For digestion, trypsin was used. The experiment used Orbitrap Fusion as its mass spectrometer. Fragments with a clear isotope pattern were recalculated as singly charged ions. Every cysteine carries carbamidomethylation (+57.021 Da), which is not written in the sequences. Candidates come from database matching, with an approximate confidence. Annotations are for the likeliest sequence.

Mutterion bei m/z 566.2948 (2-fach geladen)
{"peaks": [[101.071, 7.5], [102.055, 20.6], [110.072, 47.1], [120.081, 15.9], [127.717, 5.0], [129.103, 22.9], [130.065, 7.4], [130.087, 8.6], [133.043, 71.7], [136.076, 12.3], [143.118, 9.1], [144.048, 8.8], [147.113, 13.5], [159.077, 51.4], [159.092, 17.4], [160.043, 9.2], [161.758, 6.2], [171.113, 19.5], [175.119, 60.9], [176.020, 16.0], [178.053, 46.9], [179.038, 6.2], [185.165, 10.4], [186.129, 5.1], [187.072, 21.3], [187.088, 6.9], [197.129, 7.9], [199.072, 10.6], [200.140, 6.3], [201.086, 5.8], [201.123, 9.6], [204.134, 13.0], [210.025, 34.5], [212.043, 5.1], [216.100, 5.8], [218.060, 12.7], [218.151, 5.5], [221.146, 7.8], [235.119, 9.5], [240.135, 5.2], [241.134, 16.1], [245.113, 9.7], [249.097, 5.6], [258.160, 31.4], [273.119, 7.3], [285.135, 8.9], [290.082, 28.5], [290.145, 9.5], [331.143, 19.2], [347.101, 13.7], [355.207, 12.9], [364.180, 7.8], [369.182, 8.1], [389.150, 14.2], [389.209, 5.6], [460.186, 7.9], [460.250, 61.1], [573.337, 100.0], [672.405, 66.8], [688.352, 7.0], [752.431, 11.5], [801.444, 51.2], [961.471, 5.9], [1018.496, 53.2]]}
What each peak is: y(1) 175.119, y(2) 290.145, y(3) 389.209, y(4) 460.250, y(5) 573.337, y(6) 672.405, y(7) 801.444, y(8) 961.471, y(9) 1018.496, b(2) 171.113, b(3) 331.143, b(4) 460.186, y(2)-NH3 273.119, a(2) 143.118, internal-GCE 347.101, internal-CEV 389.150, imm(E) 102.055, imm(C(cam)) 133.043
Peptide matches: {"LGCEVIAVDR": 0.99}
Mods: only the fixed ones
Monoisotopic mass: 1130.5754 Da
Matched intensity: 49%
Backbone bonds with an ion: 9 of 9
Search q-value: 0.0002
Precursor neutral mass: 1130.575 Da